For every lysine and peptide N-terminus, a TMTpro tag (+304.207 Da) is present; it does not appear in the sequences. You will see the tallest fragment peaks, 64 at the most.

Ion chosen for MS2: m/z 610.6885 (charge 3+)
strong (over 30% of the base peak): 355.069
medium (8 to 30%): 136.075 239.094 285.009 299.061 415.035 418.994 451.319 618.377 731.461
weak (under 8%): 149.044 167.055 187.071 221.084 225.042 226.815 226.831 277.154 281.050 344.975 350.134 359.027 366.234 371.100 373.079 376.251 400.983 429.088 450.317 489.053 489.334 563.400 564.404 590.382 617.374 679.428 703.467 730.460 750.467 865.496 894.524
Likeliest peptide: ALELYADADLK - confident
Molecular formula: C71[13C]14H138N14[15N]4O25; Theoretical neutral mass: 1829.0432 Da; Share of listed intensity explained: 27%; Backbone bonds with an ion: 10 of 10; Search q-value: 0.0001; Source protein: Probable acyl-CoA dehydrogenase (Bd2924, Q6MJ59); Location: 141-151; Organism: Bdellovibrio bacteriovorus; Measured neutral mass: 1829.044 Da; Order taken from the database: none
Ion assignments: 136.075 -> Imm-Y, 350.134 -> internal-YAD, 376.251 -> b1, 451.319 -> y1, 489.334 -> b2, 564.404 -> y2, 590.382 -> a3, 618.377 -> b3, 679.428 -> y3, 703.467 -> a4, 731.461 -> b4, 750.467 -> y4, 865.496 -> y5, 894.524 -> b5

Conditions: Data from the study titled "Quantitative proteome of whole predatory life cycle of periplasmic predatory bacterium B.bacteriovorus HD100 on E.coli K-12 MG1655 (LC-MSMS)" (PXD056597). The sample was taken from Bdellovibrio bacteriovorus HD100. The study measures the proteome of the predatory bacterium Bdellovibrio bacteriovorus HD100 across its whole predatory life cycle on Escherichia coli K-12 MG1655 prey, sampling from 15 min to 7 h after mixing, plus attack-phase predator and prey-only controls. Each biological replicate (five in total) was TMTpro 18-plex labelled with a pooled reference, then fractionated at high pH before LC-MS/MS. The sample: strain: HD100 and K-12 MG1655; material: cell pellet; genotype: wild type; medium: Ca/HEPES buffer. Protease: trypsin. Mass spectrometer: Orbitrap Fusion Lumos.